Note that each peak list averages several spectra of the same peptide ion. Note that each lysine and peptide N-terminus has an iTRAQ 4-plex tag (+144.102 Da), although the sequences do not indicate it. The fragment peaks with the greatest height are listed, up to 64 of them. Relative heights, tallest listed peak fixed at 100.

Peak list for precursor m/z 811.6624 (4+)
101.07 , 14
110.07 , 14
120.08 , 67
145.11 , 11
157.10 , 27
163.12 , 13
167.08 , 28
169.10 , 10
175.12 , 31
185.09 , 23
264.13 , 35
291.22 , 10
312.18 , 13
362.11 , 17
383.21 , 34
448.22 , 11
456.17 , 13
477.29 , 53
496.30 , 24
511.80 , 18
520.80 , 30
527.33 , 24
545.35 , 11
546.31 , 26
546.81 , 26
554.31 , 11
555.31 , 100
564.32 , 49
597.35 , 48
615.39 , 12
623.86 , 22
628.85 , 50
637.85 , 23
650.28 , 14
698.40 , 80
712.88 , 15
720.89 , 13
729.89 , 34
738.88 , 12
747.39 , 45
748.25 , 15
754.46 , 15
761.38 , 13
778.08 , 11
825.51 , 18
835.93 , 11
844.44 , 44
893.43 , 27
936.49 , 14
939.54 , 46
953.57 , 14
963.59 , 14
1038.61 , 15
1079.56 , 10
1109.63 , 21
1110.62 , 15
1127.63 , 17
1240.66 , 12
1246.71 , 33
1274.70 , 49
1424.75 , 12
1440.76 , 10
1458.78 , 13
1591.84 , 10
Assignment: LRPQSVQSSFPSPPS[+79.9663]PSSDVQLTTLAHR (confident)
Modified residues: phosphorylation on S15 | Chemical formula: C135[13C]3H224N40[15N]O47P | Calculated mass: 3242.6207 Da | Intensity explained: 78% | Bond coverage: 16 of 27
Labelled peaks:
101.07 , 14 [immonium Q]
110.07 , 14 [immonium H]
120.08 , 67 [immonium F]
145.11 , 11 [cleaved tag]
157.10 , 27 [int PS-28]
163.12 , 13 [?]
167.08 , 28 [int PS-18]
169.10 , 10 [?]
175.12 , 31 [y1]
185.09 , 23 [int PS]
264.13 , 35 [?]
291.22 , 10 [?]
312.18 , 13 [y2]
362.11 , 17 [int PPS[+79.9663]]
383.21 , 34 [y3]
448.22 , 11 [?]
456.17 , 13 [?]
477.29 , 53 [b7^2]
496.30 , 24 [y4]
511.80 , 18 [b8-18^2]
520.80 , 30 [b8^2]
527.33 , 24 [?]
545.35 , 11 [?]
546.31 , 26 [?]
546.81 , 26 [?]
554.31 , 11 [?]
555.31 , 100 [b9-18^2]
564.32 , 49 [b9^2]
597.35 , 48 [y5]
615.39 , 12 [?]
623.86 , 22 [?]
628.85 , 50 [b10-18^2]
637.85 , 23 [b10^2]
650.28 , 14 [?]
698.40 , 80 [y6]
712.88 , 15 [y13^2]
720.89 , 13 [b12-18^2]
729.89 , 34 [b12^2]
738.88 , 12 [?]
747.39 , 45 [y14-98^2]
748.25 , 15 [?]
754.46 , 15 [?]
761.38 , 13 [?]
778.08 , 11 [?]
825.51 , 18 [b6]
835.93 , 11 [?]
844.44 , 44 [y16-98^2]
893.43 , 27 [y16^2]
936.49 , 14 [y18-98^2]
939.54 , 46 [y8]
953.57 , 14 [b7]
963.59 , 14 [?]
1038.61 , 15 [y9]
1079.56 , 10 [?]
1109.63 , 21 [b9-18]
1110.62 , 15 [b9-18 13C]
1127.63 , 17 [b9]
1240.66 , 12 [y11]
1246.71 , 33 [a10]
1274.70 , 49 [b10]
1424.75 , 12 [y13]
1440.76 , 10 [b12-18]
1458.78 , 13 [b12]
1591.84 , 10 [?]

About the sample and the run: Biological source: Mus musculus. Frag. method: HCD.